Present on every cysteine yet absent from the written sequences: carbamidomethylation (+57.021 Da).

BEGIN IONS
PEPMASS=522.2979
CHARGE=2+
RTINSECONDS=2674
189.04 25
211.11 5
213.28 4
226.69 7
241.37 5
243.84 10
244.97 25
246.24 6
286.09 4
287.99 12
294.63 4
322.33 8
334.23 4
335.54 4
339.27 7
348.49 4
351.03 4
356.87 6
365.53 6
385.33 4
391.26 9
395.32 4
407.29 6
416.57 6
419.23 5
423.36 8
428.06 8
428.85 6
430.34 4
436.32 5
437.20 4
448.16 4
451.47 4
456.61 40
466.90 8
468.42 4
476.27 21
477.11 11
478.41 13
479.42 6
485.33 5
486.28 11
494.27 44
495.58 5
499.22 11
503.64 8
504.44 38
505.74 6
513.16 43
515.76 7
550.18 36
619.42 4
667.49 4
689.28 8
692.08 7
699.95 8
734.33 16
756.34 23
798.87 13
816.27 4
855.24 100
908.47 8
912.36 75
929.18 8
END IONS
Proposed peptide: VPLALDM[Oxidation]VGL
Confidence: 0.95
Mods: oxidation on M7
Error: +7.6 ppm
Share of listed intensity explained: 48%
Backbone bonds with an ion: 5 of 9
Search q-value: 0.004
Order not fixed by the main ion series: V1-L3, A4-L5, D6-M7
Marked peaks:
189.04  y2+
287.99  y3+
476.27  b5-H2O+
494.27  b5+
513.16  p-H2O++
550.18  y5+
734.33  y7+
756.34  b7+
855.24  b8+
912.36  b9+

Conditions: Organisms in this study: Acetobacterium wieringae and Anaerotignum neopropionicum DSM 3847. Conditions of this sample: strain: Acetobacterium wieringae strain JM + Anaerotignum neopropionicum DSM 3847; material: cell pellet; treatment: carbon monoxide with 20 mM acetate; medium: basal medium with 1 mM formate, 0.1 g/L yeast extract, 20 mM acetate, CO/N2/CO2 (50:30:20) headspace; time: day 15; extract: SDS lysate, in-gel trypsin digest; fraction: gel slice 3. Protease: trypsin. Instrument: LTQ Orbitrap; fragmentation: CID. Fragment m/z values are accurate only to about 0.5.